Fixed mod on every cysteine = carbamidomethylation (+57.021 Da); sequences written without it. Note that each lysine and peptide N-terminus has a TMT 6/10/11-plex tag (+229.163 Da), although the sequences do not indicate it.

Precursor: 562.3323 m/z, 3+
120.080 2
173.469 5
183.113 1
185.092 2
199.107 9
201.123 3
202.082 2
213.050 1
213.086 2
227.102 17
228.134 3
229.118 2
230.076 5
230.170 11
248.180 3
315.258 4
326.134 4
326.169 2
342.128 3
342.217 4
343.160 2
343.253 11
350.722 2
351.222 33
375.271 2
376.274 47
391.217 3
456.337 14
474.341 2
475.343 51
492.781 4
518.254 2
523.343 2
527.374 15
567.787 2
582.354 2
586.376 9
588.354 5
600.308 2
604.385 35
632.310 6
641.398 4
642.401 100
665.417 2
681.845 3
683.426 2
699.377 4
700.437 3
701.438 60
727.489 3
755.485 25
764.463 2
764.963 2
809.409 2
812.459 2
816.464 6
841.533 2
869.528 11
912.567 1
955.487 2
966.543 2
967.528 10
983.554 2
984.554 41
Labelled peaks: 642.401 = b4, 701.438 = y4, 475.343 = y2, 376.274 = y1, 984.554 = b7, 604.385 = y3, 351.222 = y4 2+, 755.485 = b5, 227.102 = internal PE, 527.374 = b3, 456.337 = b2, 343.253 = b1, 869.528 = b6, 230.170 = tag ion, 967.528 = b7-NH3, 586.376 = y3-H2O, 199.107 = internal PE-CO, 816.464 = y5, 230.076 = internal ND, 315.258 = a1, 342.217 = y4-H2O 2+, 342.128 = internal DPE, 727.489 = a5, 228.134 = internal IN, 201.123 = internal DI-CO, 683.426 = y4-H2O, 326.169 = internal PEV, 343.160 = internal DIN, 841.533 = a6, 213.086 = internal DP, 966.543 = b7-H2O, 185.092 = internal DP-CO, 229.118 = internal DI, 202.082 = internal ND-CO
Rank 1: ILADINDPEVK
Probability correct: 99%
Formula: C70[13C]8H131N15[15N]2O23 | Bonds covered: 10 of 10 | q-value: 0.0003 | From protein: Large ribosomal subunit protein mL38 (CTHT_0028920, G0S7V2)

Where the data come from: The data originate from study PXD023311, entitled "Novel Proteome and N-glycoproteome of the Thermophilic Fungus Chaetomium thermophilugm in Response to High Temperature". The sample was prepared from Thermochaetoides thermophila. The sample: strain: CGMCC 3.17990; material: mycelium; medium: CCM medium; time: 3 days growth; temperature: 30, 50 and 55 °C mixed in one TMT set; fraction: 11. enzyme=trypsin. Acquisition: HCD on Q Exactive Plus.